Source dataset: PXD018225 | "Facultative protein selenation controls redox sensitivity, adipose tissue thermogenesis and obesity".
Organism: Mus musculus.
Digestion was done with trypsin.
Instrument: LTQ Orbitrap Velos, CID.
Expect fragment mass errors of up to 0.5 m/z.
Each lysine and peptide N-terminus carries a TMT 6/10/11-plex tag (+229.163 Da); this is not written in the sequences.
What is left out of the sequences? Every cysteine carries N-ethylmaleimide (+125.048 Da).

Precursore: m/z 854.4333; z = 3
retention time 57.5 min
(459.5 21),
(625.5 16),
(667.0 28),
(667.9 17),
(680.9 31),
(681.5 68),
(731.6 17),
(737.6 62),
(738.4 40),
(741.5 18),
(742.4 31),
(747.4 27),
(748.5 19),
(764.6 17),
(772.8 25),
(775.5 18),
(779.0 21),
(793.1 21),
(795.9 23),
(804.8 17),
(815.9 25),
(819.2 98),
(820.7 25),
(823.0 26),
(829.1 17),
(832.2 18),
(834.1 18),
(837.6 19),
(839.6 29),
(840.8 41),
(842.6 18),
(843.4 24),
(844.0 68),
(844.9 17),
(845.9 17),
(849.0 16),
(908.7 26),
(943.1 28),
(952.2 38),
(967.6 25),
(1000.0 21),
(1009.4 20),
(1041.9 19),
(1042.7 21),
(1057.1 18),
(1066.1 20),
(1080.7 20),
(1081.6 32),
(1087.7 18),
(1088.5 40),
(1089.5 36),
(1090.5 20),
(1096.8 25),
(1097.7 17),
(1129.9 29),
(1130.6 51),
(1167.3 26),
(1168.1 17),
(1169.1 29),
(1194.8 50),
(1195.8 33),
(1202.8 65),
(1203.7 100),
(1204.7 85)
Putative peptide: SKNECSQLCLSLNEER 90%
Chemical formula: C101[13C]8H179N27[15N]2O37S2
Theoretical neutral mass: 2560.2667 Da
Precursor mass error: +4.4 ppm
Share of listed intensity explained: 12%
Bond coverage: 5 of 15
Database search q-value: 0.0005
Protein's organism: Mus musculus
Stretches of unproven order: S1-E4, C5-Q7, C9-L10, S11-E14, E15-R16
Fragment assignments: 459.5 is b4(2+), 680.9 is b7(2+), 737.6 is b8(2+), 747.4 is y6, 823.0 is y12(2+), 1088.5 is y8, 1129.9 is b14(2+)